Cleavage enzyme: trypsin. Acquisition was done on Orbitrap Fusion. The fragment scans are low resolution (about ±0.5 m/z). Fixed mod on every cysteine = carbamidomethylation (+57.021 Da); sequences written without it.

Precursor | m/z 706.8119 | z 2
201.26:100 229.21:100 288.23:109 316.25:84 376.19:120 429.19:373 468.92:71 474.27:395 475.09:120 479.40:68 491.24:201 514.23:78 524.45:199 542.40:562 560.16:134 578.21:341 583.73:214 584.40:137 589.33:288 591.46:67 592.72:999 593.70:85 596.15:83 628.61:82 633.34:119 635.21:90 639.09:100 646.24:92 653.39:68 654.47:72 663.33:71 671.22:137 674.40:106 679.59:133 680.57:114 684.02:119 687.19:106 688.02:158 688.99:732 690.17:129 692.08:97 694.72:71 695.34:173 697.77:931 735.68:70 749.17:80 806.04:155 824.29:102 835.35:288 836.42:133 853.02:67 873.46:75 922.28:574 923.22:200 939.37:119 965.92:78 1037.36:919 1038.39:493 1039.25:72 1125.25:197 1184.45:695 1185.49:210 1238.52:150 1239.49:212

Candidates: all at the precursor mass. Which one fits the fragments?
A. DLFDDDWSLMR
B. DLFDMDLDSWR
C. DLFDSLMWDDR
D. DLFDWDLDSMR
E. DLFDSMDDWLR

DLFDSMDDWLR, choice E. Series b and y, matched ions: 9 for A, 8 for B, 11 for C, 8 for D and 16 for E.

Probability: 0.99
Peak assignments: y2 +LR 288.23; y3 +W 474.27; y4 +D 589.33; y6 +MD 835.35; y7 +S 922.28; y8 +D 1037.36; y9 +F 1184.45; y9^2 592.72; b2 +DL 229.21; b3 +F 376.19; b4 +D 491.24; b5 +S 578.21; b7 +MD 824.29; b8 +D 939.37; b9 +W 1125.25; b10 +L 1238.52; b5-18 560.16; p-18^2 697.77; y3 M+1 475.09; y6 M+1 836.42; y7 M+1 923.22; y8 M+1 1038.39; y9 M+1 1185.49